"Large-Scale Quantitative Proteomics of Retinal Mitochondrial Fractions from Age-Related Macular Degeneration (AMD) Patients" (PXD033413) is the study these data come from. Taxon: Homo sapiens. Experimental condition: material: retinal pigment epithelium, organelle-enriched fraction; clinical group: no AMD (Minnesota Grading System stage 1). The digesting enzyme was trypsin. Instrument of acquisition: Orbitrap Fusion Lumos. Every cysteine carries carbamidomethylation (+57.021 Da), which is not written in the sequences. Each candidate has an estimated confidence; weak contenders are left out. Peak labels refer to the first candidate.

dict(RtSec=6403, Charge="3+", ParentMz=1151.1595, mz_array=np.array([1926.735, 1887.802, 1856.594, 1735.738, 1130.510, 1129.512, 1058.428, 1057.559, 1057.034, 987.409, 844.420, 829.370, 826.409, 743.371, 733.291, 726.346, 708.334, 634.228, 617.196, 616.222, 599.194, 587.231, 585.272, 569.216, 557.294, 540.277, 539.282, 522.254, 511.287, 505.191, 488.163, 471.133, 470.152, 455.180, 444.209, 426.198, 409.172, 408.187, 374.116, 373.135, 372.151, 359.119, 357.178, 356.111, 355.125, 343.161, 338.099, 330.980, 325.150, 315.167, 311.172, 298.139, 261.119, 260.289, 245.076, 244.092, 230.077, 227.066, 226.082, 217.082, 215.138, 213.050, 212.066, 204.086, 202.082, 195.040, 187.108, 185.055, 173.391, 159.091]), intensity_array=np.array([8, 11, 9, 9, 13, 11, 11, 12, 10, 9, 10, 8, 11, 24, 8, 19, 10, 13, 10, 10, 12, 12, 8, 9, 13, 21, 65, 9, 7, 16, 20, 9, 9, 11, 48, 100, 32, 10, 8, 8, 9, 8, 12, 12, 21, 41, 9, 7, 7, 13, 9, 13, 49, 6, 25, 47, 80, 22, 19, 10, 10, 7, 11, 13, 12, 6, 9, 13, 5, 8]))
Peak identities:
| m/z | ion |
|---|---|
| 159.091 | immonium W |
| 202.082 | a2 |
| 212.066 | b2-H2O |
| 213.050 | b2-NH3 |
| 215.138 | int(LT) |
| 217.082 | int(ED-CO) |
| 227.066 | int(ED-H2O) |
| 230.077 | b2 |
| 244.092 | y2-NH3 |
| 245.076 | int(ED) |
| 261.119 | y2 |
| 315.167 | a3 |
| 325.150 | b3-H2O |
| 343.161 | b3 |
| 356.111 | int(EDE-H2O) |
| 357.178 | int(LQD) |
| 359.119 | int(DEN) |
| 372.151 | y3-H2O |
| 373.135 | y3-NH3 |
| 374.116 | int(EDE) |
| 426.198 | b4-H2O |
| 444.209 | b4 |
| 488.163 | y4-NH3 |
| 505.191 | y4 |
| 539.282 | b5-H2O |
| 557.294 | b5 |
| 616.222 | y5-H2O |
| 634.228 | y5 |
| 726.346 | b6-NH3 |
| 743.371 | b6 |
| 826.409 | b7-H2O |
| 844.420 | b7 |
Candidate peptides:
1. DNLTLWTSDMQGDGEEQNKEALQDVEDENQ	0.90
PTMs: none
Explained intensity: 64%
Bonds covered: 9 of 29
Order taken from the database: D1-N2, S8-V25, D27-E28, N29-Q30